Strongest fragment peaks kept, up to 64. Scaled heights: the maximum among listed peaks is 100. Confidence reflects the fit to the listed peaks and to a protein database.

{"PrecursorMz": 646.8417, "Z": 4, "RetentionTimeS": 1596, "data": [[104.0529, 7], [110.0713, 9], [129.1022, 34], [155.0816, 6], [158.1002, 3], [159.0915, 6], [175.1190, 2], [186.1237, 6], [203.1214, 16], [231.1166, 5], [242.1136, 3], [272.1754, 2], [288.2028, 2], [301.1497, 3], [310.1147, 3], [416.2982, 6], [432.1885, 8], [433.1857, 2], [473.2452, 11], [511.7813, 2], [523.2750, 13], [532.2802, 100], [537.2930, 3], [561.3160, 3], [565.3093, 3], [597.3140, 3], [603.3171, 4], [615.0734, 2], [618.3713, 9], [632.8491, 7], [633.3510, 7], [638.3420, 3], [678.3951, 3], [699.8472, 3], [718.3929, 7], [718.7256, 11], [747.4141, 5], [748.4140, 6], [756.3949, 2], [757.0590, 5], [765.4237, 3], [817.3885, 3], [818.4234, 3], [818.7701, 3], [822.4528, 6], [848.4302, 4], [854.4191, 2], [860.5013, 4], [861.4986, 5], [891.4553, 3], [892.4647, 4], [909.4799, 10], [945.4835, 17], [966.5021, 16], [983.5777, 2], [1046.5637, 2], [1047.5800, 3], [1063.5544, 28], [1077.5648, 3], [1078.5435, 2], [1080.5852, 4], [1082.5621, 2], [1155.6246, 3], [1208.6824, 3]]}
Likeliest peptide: MGKDPITCRPADLIKPGMEDLRK, 0.90
Modified residues: none; Chemical formula: C110H190N32O33S3; Calculated mass: 2583.3335 Da; Precursor mass error: +1.6 ppm; Share of listed intensity explained: 24%; From protein: Methylmalonyl-CoA carboxytransferase (Amuc_2034, B2UP73); Location: 392-414; Measured neutral mass: 2583.338 Da; Residues whose order the peaks leave open: M1-D4, P5-L13, G17-D20, L21-K23
Assigned peaks: y3 416.30, y7 848.43, y8 945.48, y8++ 473.25, y9++ 537.29, y19+++ 718.39, b4 432.19, b13++ 699.85, b14++ 756.39, y1-H2O 129.10, imm. M 104.05, y19+++ isotope 718.73
Likely co-fragmented peptide: MVPGSGSINYLR, 2+, precursor 647.33. Ions: y1 175.12, b2 231.12, y2 288.20, y4 565.31, y5 678.40, y6 765.42, y7 822.45, y8 909.48, y9 966.50, y10 1063.55

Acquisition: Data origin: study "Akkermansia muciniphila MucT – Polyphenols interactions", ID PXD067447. Taxon: Akkermansia muciniphila ATCC BAA-835. Recorded for this sample: strain: MucT (ATCC BAA-835); material: cells; medium: basal medium; treatment: vehicle control; time: 21 h. For digestion, trypsin was used. MS instrument: Orbitrap Exploris 480 | fragmentation: HCD.